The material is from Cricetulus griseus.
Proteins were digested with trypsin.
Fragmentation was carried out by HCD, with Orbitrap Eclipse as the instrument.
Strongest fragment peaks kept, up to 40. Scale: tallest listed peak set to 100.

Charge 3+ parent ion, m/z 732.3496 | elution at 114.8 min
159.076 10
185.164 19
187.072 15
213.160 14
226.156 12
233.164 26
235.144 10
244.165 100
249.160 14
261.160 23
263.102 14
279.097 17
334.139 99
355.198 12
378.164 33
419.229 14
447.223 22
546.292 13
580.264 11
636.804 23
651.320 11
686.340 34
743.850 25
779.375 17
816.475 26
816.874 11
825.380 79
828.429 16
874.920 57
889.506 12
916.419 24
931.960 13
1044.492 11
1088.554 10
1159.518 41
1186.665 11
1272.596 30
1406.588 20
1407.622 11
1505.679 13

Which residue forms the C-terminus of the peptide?
Lysine, symbol K.

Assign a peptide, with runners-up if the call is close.
ADFLVYDVLDQHQMFEPK [very strong, 99%]

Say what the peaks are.
244.165 = y2 +PK, 651.320 = y5 +MFE, 779.375 = y6 +Q, 1044.492 = y8 +QH, 1159.518 = y9 +D, 580.264 = y9^2, 1272.596 = y10 +L, 636.804 = y10^2, 686.340 = y11^2 +V, 743.850 = y12^2 +D, 825.380 = y13^2 +Y, 874.920 = y14^2 +V, 187.072 = b2 +AD, 334.139 = b3 +F, 447.223 = b4 +L, 546.292 = b5 +V, 226.156 = y2-H2O, 355.198 = y3-H2O, 816.874 = y13-NH3^2, 159.076 = a2, 419.229 = a4, 185.164 = internal LV-CO, 213.160 = internal LV, 233.164 = internal FL-CO, 261.160 = internal FL, 263.102 = internal DF, 279.097 = internal YD, 378.164 = internal VYD

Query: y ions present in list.
y2, y5, y6, y8, y9, y10, y11, y12, y13 and y14.

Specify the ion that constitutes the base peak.
The peak at m/z 244.165 comes from y2, that is, the last 2 residues (PK), charge 1+.

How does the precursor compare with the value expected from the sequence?
Against the calculated m/z of 732.3541, the error is -6.2 ppm.